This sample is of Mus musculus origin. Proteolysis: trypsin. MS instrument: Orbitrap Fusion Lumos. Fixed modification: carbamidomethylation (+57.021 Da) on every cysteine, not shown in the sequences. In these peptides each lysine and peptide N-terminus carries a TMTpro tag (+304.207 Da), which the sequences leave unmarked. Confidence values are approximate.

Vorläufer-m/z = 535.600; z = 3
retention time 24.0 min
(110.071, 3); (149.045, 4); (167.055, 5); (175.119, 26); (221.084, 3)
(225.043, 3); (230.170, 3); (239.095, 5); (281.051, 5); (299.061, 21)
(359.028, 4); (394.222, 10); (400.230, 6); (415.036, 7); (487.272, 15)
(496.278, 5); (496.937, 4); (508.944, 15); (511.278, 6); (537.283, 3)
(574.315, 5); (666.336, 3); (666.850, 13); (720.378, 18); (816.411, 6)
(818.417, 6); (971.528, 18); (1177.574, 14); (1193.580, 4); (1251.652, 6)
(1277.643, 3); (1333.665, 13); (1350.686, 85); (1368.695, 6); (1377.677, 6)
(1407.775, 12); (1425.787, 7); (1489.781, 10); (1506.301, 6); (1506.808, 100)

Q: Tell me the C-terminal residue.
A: Arginine, written R.

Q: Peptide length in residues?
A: Number of residues: 11.

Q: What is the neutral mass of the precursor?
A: Using (m/z − 1.00728) × 3, the mass is 1603.778 Da.

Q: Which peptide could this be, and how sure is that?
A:
1) ES[+79.9663]AGRPHPVDR (high)

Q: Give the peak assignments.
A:
110.071  H immonium
175.119  y1
394.222  b5-H3PO4²⁺
511.278  b7-H3PO4²⁺
537.283  y10-H3PO4²⁺
574.315  b3-H3PO4
666.850  b10-H3PO4²⁺
720.378  y6

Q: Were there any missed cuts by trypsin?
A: No missed cleavages.

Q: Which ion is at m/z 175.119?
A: m/z 175.119 represents y1, namely the last residue (R), charge 1+.

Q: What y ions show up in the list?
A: y1 and y6.

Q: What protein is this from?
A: Signal-induced proliferation-associated 1-like protein 3 (Sipa1l3, G3X9J0), residues 1343 to 1353.